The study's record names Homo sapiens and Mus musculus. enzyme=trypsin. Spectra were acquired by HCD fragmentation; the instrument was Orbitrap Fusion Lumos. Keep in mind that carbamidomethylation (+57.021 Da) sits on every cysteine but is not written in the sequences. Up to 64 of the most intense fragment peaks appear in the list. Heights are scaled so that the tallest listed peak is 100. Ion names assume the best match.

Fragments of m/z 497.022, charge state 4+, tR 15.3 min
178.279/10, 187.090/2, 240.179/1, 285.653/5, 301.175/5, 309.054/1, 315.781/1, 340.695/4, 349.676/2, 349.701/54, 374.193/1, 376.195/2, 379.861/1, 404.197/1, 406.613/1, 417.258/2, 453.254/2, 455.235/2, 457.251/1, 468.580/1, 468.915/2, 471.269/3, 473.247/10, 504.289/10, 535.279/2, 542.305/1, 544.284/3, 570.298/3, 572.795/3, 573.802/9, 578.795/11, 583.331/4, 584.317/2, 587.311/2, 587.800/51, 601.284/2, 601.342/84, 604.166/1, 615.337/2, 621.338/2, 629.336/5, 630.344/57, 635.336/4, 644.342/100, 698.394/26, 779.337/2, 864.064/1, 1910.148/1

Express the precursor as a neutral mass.
The expression (m/z − 1.00728) × 4 evaluates to 1984.059 Da.

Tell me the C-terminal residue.
Lysine (K).

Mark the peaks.
301.175  y5^2
340.695  y6-H2O^2
349.701  y6^2
417.258  y3
453.254  b4-H2O
455.235  int PSNR
457.251  b8^2
471.269  b4
504.289  y4
535.279  b10-H2O^2
542.305  b5
544.284  b10^2
578.795  b11-H2O^2
583.331  y5-H2O
584.317  y5-NH3
587.800  b11^2
601.342  y5
629.336  b6
635.336  b12-H2O^2
644.342  b12^2
698.394  y6

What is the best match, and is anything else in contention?
RLNSASQRSSSLPPSNRK [high, 99%]

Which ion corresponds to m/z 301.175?
m/z 301.175 corresponds to y5^2, i.e. the last 5 residues (PSNRK), charge 2+.

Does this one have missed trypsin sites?
The missed-cleavage count is 3, with no cut after R1, R8 and R17.

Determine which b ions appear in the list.
b4, b5, b6, b8, b10, b11 and b12.

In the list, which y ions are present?
y3, y4, y5 and y6.